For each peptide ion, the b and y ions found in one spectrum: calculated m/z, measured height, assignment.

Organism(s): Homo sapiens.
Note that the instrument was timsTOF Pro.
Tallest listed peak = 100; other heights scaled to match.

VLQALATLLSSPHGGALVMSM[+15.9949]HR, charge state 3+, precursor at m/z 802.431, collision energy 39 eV
- (341.218 45) b3
- (412.255 41) b4
- (459.213 52) y3
- (525.340 57) b5
- (546.245 52) y4
- (596.377 71) b6
- (606.292 76) y11^2
- (654.819 40) y12^2
- (677.286 57) y5
- (697.424 38) b7
- (698.335 40) y13^2
- (741.851 50) y14^2
- (776.354 40) y6
- (798.393 84) y15^2
- (854.935 78) y16^2
- (889.438 36) y7
- (905.459 100) y17^2
- (930.524 10) b19^2
- (940.977 88) y18^2
- (997.519 68) y19^2
- (1017.497 21) y9
- (1033.038 24) y20^2
- (1074.518 25) y10
- (1097.067 41) y21^2
- (1308.630 19) y12
- (1395.662 13) y13

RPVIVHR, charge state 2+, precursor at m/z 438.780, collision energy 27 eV
- (312.178 100) y2
- (353.230 62) b3
- (466.314 60) b4
- (524.330 62) y4
- (565.382 82) b5
- (623.399 26) y5
- (702.441 28) b6
- (720.452 69) y6

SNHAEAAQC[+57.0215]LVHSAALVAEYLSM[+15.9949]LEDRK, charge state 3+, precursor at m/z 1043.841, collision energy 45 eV
- (339.141 57) b3
- (410.178 61) b4
- (418.241 85) y3
- (485.196 34) b9^2
- (539.221 23) b5
- (547.283 51) y4
- (610.258 22) b6
- (659.802 58) b12^2
- (660.367 47) y5
- (681.295 55) b7
- (774.355 100) b15^2
- (791.911 55) y13^2
- (807.403 48) y6
- (809.354 11) b8
- (830.897 33) b16^2
- (880.431 63) b17^2
- (915.949 82) b18^2
- (974.993 58) y17^2
- (980.471 95) b19^2
- (1024.528 58) y18^2
- (1062.002 81) b20^2
- (1081.070 88) y19^2
- (1162.060 44) b22^2
- (1296.151 39) y23^2
- (1299.625 54) y10
- (1356.641 23) b25^2
- (1360.673 47) y24^2
- (1396.191 55) y25^2
- (1414.155 69) b26^2

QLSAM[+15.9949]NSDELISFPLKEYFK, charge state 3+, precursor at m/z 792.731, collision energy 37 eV
- (242.150 45) b2
- (294.181 44) y2
- (329.182 38) b3
- (414.237 46) y6^2
- (457.245 30) y3
- (462.763 100) y7^2
- (536.297 85) y8^2
- (579.813 49) y9^2
- (586.287 30) y4
- (636.355 25) y10^2
- (661.297 43) b6
- (692.897 52) y11^2
- (714.382 16) y5
- (748.329 49) b7
- (757.419 39) y12^2
- (814.932 50) y13^2
- (827.466 28) y6
- (858.448 35) y14^2
- (863.356 52) b8
- (915.470 62) y15^2
- (924.519 81) y7
- (988.987 53) y16^2
- (992.399 22) b9
- (1024.506 30) y17^2
- (1068.022 20) y18^2
- (1071.587 50) y8
- (1105.483 38) b10
- (1124.564 37) y19^2
- (1158.619 26) y9
- (1271.703 51) y10
- (1384.787 16) y11

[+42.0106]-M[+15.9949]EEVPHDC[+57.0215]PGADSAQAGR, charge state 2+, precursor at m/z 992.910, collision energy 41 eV
- (303.178 10) y3
- (431.236 31) y4
- (448.138 49) b3
- (502.273 18) y5
- (547.207 100) b4
- (589.305 56) y6
- (704.332 21) y7
- (775.369 47) y8
- (781.319 42) b6
- (832.391 24) y9
- (896.345 12) b7
- (929.444 20) y10
- (1056.376 46) b8
- (1089.474 18) y11
- (1204.501 38) y12
- (1341.560 29) y13
- (1438.613 20) y14

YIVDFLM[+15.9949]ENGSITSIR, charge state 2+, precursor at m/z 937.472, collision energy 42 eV
- (277.155 59) b2
- (288.203 19) y2
- (375.235 36) y3
- (376.223 33) b3
- (476.283 100) y4
- (491.250 94) b4
- (589.367 32) y5
- (638.318 38) b5
- (676.399 20) y6
- (733.420 28) y7
- (751.403 64) b6
- (847.463 38) y8
- (898.438 14) b7
- (976.506 6) y9
- (1027.480 14) b8
- (1123.541 41) y10
- (1198.545 17) b10
- (1236.625 25) y11
- (1285.577 46) b11
- (1383.694 7) y12
- (1498.721 19) y13
- (1499.709 7) b13
- (1597.789 8) y14

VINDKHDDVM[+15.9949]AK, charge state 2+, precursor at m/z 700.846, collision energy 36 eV
- (213.160 19) b2
- (327.203 63) b3
- (365.185 68) y3
- (464.254 100) y4
- (570.325 47) b5
- (694.308 66) y6
- (707.383 20) b6
- (831.367 37) y7
- (937.437 10) b8
- (959.461 18) y8
- (1036.506 9) b9
- (1074.488 54) y9
- (1188.531 44) y10

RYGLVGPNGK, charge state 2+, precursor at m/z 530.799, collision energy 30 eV
- (204.134 27) y2
- (318.177 21) y3
- (320.172 24) b2
- (377.193 41) b3
- (415.230 43) y4
- (472.251 27) y5
- (490.277 36) b4
- (571.320 19) y6
- (589.346 57) b5
- (646.367 100) b6
- (684.404 29) y7
- (741.425 10) y8
- (743.420 32) b7
- (857.463 36) b8
- (914.484 28) b9

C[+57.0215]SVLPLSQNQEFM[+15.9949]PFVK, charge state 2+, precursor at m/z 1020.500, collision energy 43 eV
- (246.181 14) y2
- (248.070 19) b2
- (347.138 100) b3
- (393.250 7) y3
- (460.222 41) b4
- (490.302 51) y4
- (557.275 24) b5
- (637.338 21) y5
- (670.359 11) b6
- (757.391 11) b7
- (784.406 3) y6
- (885.450 16) b8
- (913.449 16) y7
- (1041.507 6) y8
- (1155.550 6) y9
- (1283.609 19) y10
- (1370.641 10) y11
- (1403.662 7) b12
- (1483.725 12) y12
- (1550.698 11) b13
- (1580.778 9) y13
- (1693.862 14) y14

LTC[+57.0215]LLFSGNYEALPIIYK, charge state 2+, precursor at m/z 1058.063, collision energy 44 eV
- (310.176 58) y2
- (375.170 79) b3
- (423.260 66) y3
- (488.254 25) b4
- (536.344 53) y4
- (601.338 80) b5
- (633.397 64) y5
- (746.481 29) y6
- (748.406 100) b6
- (817.518 47) y7
- (835.438 46) b7
- (892.460 26) b8
- (1006.503 41) b9
- (1109.624 27) y9
- (1223.667 11) y10
- (1280.688 24) y11
- (1367.721 74) y12
- (1692.867 49) b15

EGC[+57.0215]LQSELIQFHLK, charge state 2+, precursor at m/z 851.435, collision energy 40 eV
- (347.102 23) b3
- (397.256 49) y3
- (460.186 33) b4
- (544.324 100) y4
- (588.245 34) b5
- (672.383 43) y5
- (675.277 28) b6
- (785.467 25) y6
- (898.551 42) y7
- (917.403 27) b8
- (1027.594 13) y8
- (1030.487 24) b9
- (1114.625 11) y9
- (1158.546 36) b10
- (1242.684 20) y10
- (1355.768 20) y11
- (1555.757 19) b13

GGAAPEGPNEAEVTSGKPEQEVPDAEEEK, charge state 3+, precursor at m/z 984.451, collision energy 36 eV
- (257.124 100) b4
- (354.177 25) b5
- (483.220 51) b6
- (540.241 61) b7
- (605.278 60) y5
- (637.294 17) b8
- (700.315 48) y12^2
- (751.337 24) b9
- (764.362 30) y13^2
- (817.357 24) y7
- (880.380 14) b10
- (886.913 35) y16^2
- (916.426 17) y8
- (936.447 60) y17^2
- (1000.968 8) y18^2
- (1036.487 6) y19^2
- (1067.998 36) b22^2
- (1101.008 15) y20^2
- (1179.528 15) b13
- (1206.556 57) y22^2
- (1235.067 25) y23^2
- (1299.588 25) y24^2
- (1348.115 47) y25^2
- (1383.633 14) y26^2